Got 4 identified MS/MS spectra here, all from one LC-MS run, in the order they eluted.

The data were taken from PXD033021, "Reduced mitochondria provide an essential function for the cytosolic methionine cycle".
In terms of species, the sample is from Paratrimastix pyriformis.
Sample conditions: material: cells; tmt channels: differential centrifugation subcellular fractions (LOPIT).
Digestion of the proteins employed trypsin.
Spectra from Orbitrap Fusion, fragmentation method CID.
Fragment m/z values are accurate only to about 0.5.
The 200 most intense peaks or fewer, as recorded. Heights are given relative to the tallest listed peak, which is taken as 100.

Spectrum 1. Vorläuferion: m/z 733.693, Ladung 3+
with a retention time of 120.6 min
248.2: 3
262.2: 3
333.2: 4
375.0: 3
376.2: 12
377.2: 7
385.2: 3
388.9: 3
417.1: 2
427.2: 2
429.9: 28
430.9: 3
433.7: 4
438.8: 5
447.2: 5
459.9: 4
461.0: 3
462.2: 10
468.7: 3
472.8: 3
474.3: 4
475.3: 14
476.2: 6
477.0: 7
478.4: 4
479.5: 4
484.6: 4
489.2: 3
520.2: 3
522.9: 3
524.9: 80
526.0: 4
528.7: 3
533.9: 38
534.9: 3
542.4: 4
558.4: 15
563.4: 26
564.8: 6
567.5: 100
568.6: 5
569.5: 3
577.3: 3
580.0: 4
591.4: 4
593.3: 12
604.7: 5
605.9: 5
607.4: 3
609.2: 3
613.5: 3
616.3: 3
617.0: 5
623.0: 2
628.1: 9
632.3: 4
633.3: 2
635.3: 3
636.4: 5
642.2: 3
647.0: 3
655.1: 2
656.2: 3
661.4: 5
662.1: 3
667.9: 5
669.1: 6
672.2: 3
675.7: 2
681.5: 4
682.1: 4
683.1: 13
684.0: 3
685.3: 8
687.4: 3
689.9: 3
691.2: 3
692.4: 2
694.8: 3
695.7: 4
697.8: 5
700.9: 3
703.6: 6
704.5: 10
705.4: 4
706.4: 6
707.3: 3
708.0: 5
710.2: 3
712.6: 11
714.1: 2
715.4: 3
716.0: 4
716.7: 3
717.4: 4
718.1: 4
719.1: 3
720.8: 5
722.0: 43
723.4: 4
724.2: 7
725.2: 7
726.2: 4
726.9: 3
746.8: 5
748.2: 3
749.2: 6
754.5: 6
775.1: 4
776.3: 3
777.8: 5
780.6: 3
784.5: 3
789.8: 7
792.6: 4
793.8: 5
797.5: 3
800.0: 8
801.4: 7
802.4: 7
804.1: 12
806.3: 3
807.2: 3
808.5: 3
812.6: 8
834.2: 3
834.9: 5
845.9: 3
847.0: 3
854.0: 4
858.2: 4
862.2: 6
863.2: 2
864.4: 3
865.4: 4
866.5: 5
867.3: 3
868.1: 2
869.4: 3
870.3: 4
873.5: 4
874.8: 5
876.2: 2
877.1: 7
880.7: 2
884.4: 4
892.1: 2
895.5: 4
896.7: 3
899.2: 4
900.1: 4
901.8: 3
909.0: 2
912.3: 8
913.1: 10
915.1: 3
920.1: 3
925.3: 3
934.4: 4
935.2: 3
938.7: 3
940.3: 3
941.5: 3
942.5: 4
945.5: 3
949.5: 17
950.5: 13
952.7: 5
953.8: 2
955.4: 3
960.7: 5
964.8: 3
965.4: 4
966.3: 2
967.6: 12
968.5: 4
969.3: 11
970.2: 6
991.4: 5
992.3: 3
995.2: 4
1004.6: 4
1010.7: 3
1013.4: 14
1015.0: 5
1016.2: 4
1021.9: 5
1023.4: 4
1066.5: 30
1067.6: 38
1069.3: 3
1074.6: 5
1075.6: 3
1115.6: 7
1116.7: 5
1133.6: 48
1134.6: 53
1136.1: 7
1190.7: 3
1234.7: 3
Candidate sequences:
#1 (+229.16)-FTLDC(+57.02)TVPATDGVMEASR (confidence 99%)
Chemical formula: C90[13C]4H152N23[15N]O32S2
Intensity explained: 29%
Source protein: Large ribosomal subunit protein eL22 (PAPYR_1076, A0ABQ8UVK2)
Organism: Paratrimastix pyriformis
Peak identities: 262.2 is y2 | 333.2 is y3 | 462.2 is y4 | 478.4 is b2 | 533.9 is b7 2+ | 558.4 is y11-H2O 2+ | 563.4 is a3 | 567.5 is y11 2+ | 591.4 is b3 | 593.3 is y5 | 706.4 is b4 | 707.3 is b4 isotope | 804.1 is b13 2+ | 866.5 is b5 | 912.3 is y17 2+ | 949.5 is b6-H2O | 950.5 is b6-H2O isotope | 967.6 is b6 | 968.5 is b6 isotope | 969.3 is b16 2+ | 1013.4 is b17 2+ | 1066.5 is b7 | 1133.6 is y11 | 1234.7 is b9

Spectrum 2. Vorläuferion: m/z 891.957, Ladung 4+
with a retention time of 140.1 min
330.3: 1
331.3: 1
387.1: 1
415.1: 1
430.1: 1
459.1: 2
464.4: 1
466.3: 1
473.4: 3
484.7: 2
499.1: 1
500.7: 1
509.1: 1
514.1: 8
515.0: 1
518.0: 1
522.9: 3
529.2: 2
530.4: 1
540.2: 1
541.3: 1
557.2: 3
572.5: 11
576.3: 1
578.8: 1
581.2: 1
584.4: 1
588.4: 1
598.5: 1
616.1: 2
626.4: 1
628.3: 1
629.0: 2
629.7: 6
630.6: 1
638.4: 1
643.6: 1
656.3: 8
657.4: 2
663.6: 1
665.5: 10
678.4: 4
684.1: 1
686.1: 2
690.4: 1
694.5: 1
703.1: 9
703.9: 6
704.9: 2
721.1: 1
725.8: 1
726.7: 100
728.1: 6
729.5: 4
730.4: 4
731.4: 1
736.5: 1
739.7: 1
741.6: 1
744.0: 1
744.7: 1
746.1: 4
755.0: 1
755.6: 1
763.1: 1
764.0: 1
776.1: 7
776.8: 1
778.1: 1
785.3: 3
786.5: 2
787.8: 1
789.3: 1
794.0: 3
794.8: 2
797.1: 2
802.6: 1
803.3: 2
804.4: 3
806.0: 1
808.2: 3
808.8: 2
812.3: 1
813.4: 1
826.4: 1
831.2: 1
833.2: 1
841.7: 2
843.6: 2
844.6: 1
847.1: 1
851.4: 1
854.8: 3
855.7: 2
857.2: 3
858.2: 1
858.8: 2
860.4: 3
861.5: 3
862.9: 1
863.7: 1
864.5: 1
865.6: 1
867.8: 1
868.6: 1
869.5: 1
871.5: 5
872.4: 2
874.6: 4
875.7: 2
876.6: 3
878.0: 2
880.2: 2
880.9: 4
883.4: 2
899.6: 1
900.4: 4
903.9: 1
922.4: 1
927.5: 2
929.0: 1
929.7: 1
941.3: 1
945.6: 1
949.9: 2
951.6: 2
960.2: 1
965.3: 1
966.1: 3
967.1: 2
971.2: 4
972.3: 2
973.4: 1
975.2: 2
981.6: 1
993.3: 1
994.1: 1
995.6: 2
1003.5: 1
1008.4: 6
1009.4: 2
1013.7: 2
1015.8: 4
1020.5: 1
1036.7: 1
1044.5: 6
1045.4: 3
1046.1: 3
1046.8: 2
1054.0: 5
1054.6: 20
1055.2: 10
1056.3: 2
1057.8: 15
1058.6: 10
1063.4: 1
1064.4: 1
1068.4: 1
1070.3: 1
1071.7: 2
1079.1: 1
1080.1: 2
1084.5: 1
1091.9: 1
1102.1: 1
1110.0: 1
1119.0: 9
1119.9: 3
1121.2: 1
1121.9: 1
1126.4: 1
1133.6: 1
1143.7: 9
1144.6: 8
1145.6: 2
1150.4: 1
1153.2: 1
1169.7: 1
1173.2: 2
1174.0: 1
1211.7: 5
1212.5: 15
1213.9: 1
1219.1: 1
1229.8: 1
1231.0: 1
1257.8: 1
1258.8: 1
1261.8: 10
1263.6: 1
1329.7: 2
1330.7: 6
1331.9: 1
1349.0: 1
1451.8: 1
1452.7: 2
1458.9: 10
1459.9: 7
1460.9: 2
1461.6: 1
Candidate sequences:
#1 (+229.16)-DGTILESVVWEPEC(+57.02)GLVPPPPPSHPADGNLR (confidence 99%)
Chemical formula: C156[13C]4H247N40[15N]O49S
Intensity explained: 36%
Source protein: Nucleolar RNA-associated family protein (PAPYR_12486, A0ABQ8U1U5)
Organism: Paratrimastix pyriformis
Peak identities: 572.5 is b9 2+ | 665.5 is b10 2+ | 703.1 is y20 3+ | 726.7 is y14 2+ | 729.5 is b5 | 776.1 is y15 2+ | 1044.5 is b8 | 1045.4 is b8 isotope | 1057.8 is b17 2+ | 1119.0 is y21 2+ | 1143.7 is b9 | 1144.6 is b9 isotope | 1211.7 is y22 2+ | 1458.9 is b11 | 1459.9 is b11 isotope

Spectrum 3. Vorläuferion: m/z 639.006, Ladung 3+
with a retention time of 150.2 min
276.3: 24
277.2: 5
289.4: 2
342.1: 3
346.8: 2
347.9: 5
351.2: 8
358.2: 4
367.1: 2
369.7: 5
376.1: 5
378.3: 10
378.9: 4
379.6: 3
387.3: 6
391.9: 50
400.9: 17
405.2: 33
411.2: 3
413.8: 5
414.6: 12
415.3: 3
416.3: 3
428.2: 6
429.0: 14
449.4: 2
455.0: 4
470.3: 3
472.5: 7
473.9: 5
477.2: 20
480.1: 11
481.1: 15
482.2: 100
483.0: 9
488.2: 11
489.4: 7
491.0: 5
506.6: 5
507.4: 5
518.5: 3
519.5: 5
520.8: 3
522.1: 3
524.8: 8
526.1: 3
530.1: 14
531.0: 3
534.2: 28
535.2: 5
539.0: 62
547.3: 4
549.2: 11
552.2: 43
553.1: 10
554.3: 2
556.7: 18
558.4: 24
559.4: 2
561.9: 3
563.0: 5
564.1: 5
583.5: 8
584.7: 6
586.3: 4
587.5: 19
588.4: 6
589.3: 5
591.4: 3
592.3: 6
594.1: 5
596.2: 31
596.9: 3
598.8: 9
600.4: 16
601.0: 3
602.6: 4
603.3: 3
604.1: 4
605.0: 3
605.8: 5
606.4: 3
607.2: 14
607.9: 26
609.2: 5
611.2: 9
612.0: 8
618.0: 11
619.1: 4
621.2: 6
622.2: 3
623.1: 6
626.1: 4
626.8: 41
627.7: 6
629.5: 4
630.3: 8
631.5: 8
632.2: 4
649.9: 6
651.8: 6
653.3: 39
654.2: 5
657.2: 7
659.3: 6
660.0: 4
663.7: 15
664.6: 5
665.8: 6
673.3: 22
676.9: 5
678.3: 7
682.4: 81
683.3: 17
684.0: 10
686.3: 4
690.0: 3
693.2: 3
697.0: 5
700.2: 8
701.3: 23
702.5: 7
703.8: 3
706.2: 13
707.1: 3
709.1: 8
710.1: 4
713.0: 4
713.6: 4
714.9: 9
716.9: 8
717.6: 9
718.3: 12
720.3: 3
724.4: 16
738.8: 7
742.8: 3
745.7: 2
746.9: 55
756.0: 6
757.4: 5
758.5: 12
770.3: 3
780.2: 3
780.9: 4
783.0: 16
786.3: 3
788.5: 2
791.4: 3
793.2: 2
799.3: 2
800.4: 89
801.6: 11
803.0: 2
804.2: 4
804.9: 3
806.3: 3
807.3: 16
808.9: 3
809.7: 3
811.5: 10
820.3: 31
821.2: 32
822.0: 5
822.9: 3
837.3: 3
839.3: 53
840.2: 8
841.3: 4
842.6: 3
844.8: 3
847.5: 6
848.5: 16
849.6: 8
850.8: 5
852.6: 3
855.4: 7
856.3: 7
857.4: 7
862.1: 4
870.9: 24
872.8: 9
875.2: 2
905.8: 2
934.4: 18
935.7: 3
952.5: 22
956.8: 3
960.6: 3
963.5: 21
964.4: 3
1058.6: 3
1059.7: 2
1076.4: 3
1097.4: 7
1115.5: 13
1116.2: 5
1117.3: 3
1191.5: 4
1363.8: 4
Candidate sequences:
#1 (+229.16)-ADAITVYLDATFETR (confidence 99%)
Chemical formula: C83[13C]4H136N19[15N]O28
Intensity explained: 46%
Source protein: Histidine kinase (PAPYR_703, A0ABQ8UZ95)
Organism: Paratrimastix pyriformis
Peak identities: 405.2 is y3 | 482.2 is b7 2+ | 534.2 is y4-H2O | 539.0 is b8 2+ | 552.2 is y4 | 553.1 is y4 isotope | 558.4 is y9 2+ | 596.2 is b9 2+ | 600.4 is b4 | 607.9 is y10 2+ | 653.3 is y5 | 654.2 is y5 isotope | 673.3 is b11-H2O 2+ or a5 | 682.4 is b11 2+ | 701.3 is b5 | 702.5 is b5 isotope | 714.9 is y12 2+ | 724.4 is y6 | 746.9 is b12-H2O 2+ | 800.4 is b6 | 801.6 is b6 isotope | 811.5 is b13-H2O 2+ | 820.3 is b13 2+ | 839.3 is y7 | 840.2 is y7 isotope | 870.9 is b14 2+ | 934.4 is y8-H2O | 952.5 is y8 | 963.5 is b7 | 964.4 is b7 isotope | 1115.5 is y9

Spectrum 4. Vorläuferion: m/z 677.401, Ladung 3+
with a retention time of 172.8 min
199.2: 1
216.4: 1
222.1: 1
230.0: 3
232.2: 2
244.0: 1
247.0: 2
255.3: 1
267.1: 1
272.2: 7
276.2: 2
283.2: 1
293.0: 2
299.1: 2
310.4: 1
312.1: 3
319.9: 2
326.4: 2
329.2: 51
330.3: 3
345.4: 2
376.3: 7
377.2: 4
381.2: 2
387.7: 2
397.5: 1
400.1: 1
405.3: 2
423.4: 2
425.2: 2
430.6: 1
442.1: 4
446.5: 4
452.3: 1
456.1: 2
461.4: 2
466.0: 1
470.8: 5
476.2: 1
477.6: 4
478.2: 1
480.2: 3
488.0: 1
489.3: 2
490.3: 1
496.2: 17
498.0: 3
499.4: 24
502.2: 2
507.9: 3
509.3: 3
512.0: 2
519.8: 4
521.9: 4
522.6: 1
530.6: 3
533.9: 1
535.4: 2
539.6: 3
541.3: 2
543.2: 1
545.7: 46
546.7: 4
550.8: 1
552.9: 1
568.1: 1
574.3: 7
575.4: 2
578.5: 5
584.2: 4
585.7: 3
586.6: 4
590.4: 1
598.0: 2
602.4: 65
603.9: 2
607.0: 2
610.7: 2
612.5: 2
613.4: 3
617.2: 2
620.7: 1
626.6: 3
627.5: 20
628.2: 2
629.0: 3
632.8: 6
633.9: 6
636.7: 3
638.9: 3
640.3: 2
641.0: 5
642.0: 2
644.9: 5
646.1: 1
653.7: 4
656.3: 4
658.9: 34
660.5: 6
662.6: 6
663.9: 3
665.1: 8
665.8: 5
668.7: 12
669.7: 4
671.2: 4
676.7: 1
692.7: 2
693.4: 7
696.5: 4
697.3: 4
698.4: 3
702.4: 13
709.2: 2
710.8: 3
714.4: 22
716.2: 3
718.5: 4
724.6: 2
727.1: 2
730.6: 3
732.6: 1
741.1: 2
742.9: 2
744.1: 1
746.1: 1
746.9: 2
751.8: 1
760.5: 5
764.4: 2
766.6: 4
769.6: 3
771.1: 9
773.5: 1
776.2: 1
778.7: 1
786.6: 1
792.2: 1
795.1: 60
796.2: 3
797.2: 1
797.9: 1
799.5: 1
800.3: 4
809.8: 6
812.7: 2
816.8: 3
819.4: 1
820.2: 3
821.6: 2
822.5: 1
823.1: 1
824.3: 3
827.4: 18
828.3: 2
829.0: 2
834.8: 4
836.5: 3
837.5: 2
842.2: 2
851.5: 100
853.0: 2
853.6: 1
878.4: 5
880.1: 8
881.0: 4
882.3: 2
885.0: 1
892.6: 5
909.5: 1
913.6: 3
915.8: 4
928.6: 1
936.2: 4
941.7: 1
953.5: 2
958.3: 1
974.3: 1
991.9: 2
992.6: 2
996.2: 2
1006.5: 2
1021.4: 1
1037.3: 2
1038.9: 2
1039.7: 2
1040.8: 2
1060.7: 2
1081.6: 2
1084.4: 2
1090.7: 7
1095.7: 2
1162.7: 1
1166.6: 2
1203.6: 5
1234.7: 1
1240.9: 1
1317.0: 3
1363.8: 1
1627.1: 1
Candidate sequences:
#1 (+229.16)-ITSDFVVVILSQGIGPR (confidence 99%)
Chemical formula: C90[13C]4H157N22[15N]O26
Intensity explained: 52%
Source protein: Translation initiation factor eIF2B subunit gamma (PAPYR_3727, A0ABQ8ULD3)
Organism: Paratrimastix pyriformis
Peak identities: 272.2 is y2 | 329.2 is y3 | 470.8 is y9 2+ | 496.2 is b7 2+ | 499.4 is y5 | 545.7 is b8 2+ | 602.4 is b9 2+ | 627.5 is y6 | 658.9 is b10 2+ | 702.4 is b11 2+ | 714.4 is y7 | 795.1 is b13 2+ | 827.4 is y8 | 828.3 is y8 isotope | 851.5 is b14 2+ | 880.1 is b15 2+ | 892.6 is b6 | 1090.7 is b8